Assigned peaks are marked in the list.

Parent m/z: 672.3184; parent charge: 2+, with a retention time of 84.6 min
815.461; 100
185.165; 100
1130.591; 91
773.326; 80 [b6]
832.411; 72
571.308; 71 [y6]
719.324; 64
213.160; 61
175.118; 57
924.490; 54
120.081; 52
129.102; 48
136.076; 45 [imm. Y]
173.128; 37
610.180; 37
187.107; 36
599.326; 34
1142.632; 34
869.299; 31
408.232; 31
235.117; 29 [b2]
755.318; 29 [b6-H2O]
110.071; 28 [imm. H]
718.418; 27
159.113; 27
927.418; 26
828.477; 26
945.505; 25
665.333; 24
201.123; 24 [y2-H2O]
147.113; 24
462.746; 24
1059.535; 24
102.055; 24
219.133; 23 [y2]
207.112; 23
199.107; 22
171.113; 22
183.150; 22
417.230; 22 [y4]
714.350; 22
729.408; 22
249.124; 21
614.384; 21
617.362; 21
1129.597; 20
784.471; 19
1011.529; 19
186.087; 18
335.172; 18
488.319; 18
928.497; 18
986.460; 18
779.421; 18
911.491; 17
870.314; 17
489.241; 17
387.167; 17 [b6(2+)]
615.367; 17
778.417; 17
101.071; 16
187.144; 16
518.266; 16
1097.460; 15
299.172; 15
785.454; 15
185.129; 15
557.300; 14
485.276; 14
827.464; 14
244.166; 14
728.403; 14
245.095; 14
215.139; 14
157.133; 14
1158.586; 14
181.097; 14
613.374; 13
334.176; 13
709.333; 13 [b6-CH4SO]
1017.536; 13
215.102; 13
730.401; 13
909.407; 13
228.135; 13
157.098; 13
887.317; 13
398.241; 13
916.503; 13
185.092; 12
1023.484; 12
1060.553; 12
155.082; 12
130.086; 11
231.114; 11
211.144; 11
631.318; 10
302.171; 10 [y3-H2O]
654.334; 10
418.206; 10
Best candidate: HPYDLM[+15.9949]PGPTSL [0.90]
Mods: oxidation on M6 | Theoretical neutral mass: 1342.6227 Da | Precursor mass error: -0.4 ppm | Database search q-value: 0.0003
Likely co-fragmented peptide: EFDGGHDEPLTPTEIVTR, 3+, precursor 671.66. Ions: y1 at 175.118, y4 at 488.319, y5 at 617.362, y7 at 815.461, b8 at 887.317, y8 at 916.503

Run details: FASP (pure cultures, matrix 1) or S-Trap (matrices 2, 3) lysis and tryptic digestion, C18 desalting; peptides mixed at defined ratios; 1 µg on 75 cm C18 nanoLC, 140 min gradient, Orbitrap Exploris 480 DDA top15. Protease used: trypsin. These are HCD spectra acquired on Orbitrap Exploris 480.